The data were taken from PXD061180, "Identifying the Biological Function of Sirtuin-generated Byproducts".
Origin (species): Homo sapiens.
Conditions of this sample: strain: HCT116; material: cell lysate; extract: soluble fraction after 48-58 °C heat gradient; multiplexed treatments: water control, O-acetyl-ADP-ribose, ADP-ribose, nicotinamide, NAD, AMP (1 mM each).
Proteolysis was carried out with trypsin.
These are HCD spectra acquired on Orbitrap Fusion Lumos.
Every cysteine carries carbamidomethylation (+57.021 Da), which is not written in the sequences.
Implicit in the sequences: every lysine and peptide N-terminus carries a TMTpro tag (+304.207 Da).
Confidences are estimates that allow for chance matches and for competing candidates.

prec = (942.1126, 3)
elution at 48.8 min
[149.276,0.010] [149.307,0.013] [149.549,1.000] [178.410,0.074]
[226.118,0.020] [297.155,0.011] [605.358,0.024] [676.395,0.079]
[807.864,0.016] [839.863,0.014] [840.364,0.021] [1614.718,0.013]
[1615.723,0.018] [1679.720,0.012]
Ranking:
1. AASAAPQASSPPDYTM(ox)AWAEYYR (prob. 50%)
2. AASAAPQASSPPDYTMAW(ox)AEYYR (prob. 5%)
Too few site-determining ions to place the modification firmly.
Observed mass: 2823.316 Da
Peak labels (top candidate): b5 at 676.395 | b4 at 605.358 | y13(2+) 13C at 840.364 | y13-CH4SO 13C at 1615.723 | y13-CH4SO(2+) at 807.864 | y13(2+) at 839.863 | y13-CH4SO at 1614.718